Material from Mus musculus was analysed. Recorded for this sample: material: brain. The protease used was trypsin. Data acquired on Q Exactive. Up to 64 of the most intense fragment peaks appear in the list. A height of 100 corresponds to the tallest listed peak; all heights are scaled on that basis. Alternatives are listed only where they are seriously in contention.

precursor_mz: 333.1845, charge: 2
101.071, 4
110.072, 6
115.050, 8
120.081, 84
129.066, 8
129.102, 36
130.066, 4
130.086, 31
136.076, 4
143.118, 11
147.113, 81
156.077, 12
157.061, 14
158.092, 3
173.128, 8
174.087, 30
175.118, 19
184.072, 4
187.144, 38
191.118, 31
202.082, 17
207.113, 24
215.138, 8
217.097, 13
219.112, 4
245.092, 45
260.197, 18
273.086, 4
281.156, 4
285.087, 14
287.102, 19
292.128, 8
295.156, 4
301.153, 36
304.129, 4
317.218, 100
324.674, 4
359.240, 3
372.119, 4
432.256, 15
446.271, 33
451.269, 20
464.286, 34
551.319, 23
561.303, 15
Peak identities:
147.113 → y1
260.197 → y2
464.286 → y4
551.319 → y5
115.050 → b2
202.082 → b3
129.102 → y1-H2O
130.086 → y1-NH3
184.072 → b3-H2O
174.087 → a3
324.674 → parent-NH3^2+
292.128 → SGF internal
120.081 → imm(F)
Rank 1: GGSGFLK (prob. 75%)
Observed mass: 664.354 Da